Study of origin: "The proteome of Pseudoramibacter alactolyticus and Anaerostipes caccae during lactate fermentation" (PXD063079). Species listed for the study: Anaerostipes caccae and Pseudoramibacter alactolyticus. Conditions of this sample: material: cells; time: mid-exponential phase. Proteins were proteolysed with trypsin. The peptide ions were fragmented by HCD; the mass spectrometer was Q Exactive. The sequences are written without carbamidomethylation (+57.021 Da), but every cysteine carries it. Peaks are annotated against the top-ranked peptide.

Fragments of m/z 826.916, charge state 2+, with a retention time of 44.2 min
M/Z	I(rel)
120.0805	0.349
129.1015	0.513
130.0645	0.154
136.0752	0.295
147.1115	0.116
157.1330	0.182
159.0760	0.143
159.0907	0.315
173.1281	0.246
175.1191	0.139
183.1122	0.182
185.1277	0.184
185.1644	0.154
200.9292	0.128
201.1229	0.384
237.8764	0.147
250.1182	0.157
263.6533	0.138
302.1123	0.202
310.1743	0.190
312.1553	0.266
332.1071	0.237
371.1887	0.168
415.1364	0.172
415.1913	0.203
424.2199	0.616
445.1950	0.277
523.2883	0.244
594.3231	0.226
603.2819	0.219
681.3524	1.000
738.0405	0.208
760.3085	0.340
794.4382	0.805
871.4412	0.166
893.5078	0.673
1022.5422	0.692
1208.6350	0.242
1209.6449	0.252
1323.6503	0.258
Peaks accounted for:
m/z 147.1115: y1 +K
m/z 310.1743: y2 +Y
m/z 424.2199: y3 +N
m/z 523.2883: y4 +V
m/z 594.3231: y5 +A
m/z 681.3524: y6 +S
m/z 794.4382: y7 +I
m/z 893.5078: y8 +V
m/z 1022.5422: y9 +E
m/z 1208.6350: y10 +W
m/z 1323.6503: y11 +D
m/z 201.1229: b2 +LS
m/z 445.1950: b4 +ED
m/z 760.3085: b6 +WE
m/z 129.1015: y1-H2O
m/z 183.1122: b2-H2O
m/z 312.1553: b3-H2O
m/z 173.1281: a2
m/z 159.0760: internal-SA
m/z 302.1123: internal-DW
m/z 332.1071: internal-SED
m/z 136.0752: Imm-Y
m/z 159.0907: Imm-W
m/z 1209.6449: y10 isotope
Suggested sequence: LSEDWEVISAVNYK, 99%
PTMs: none; Elemental formula: C75H113N17O25; Cleavages seen: 12 of 13; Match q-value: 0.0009; Order taken from the database: L1-S2